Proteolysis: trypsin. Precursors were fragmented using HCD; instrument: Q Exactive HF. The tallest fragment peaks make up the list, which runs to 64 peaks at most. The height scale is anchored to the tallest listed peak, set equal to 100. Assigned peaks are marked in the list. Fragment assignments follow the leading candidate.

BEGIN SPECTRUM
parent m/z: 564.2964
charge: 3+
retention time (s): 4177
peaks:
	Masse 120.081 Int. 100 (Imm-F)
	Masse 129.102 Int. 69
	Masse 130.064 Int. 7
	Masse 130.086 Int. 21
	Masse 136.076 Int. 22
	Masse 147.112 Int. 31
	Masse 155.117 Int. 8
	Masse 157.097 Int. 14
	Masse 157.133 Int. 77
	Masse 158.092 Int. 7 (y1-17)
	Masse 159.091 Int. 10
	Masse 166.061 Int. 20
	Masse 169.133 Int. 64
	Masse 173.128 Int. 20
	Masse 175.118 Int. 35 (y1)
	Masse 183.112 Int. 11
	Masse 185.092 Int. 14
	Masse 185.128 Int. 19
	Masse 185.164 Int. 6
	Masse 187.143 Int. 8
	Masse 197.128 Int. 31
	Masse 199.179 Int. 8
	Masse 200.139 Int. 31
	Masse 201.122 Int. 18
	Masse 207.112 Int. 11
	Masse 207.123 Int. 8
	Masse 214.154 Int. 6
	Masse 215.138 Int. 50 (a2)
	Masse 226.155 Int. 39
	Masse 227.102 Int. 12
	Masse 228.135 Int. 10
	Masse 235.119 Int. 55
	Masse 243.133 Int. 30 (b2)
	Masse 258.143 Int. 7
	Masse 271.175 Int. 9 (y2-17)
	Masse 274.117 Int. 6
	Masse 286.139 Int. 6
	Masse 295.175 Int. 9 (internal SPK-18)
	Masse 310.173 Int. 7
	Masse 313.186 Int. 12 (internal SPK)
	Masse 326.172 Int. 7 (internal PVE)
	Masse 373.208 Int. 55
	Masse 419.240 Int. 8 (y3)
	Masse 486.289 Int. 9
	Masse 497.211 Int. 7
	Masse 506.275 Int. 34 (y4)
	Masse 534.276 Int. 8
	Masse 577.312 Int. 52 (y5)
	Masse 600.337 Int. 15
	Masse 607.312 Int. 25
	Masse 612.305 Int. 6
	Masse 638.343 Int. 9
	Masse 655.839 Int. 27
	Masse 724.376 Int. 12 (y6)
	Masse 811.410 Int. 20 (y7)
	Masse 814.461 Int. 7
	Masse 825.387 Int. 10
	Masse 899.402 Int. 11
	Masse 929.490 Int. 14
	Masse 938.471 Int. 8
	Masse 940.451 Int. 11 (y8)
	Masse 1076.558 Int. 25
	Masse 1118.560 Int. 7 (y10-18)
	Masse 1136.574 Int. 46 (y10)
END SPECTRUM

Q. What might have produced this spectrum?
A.
* LESPKPVESFASMLR (confidence 99%)
Likely also present: ALPVPHFDTINLPEK/3 at m/z 564.31, with y1 147.112, b2 185.128, y3 373.208, y4 486.289, y5 600.337, y7 814.461, y8 929.490, y9 1076.558